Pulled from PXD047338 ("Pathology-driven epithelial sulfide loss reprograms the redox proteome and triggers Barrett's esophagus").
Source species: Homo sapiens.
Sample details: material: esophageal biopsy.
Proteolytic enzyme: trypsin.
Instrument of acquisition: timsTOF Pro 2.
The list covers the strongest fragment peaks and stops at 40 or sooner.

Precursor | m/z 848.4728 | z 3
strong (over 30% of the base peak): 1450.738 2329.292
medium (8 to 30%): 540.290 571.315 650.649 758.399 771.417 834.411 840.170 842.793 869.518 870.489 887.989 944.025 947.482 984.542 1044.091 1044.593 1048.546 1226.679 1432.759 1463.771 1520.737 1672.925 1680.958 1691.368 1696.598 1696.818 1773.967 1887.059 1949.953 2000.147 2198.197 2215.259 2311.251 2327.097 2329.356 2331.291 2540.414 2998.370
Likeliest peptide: TINQSLLTPLHVEIDPEIQKVR, 0.90
Modified residues: none
Molecular formula: C113H191N31O35
Error: -6.0 ppm
Matched intensity: 42%
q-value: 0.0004
Protein match: Keratin, type II cytoskeletal 4 (KRT4, P19013)
Protein's organism: Homo sapiens
Precursor neutral mass: 2542.397 Da
Cleavage: one end was not made by the enzyme
Order not shown by the fragments: T1-I2, P9-V12, E13-I14, P16-R22
Identified fragments: y20 = 2329.292 | y7 = 869.518 | y14 = 1672.925 | y16^2 = 944.025 | y16 = 1887.059 | y15 = 1773.967 | y18^2 13C = 1044.593 | y17 = 2000.147 | y19 = 2215.259 | y18^2 = 1044.091 | p-NH3^3 = 842.793 | y19-NH3 = 2198.197 | y8 = 984.542 | y20-H2O = 2311.251 | y10 = 1226.679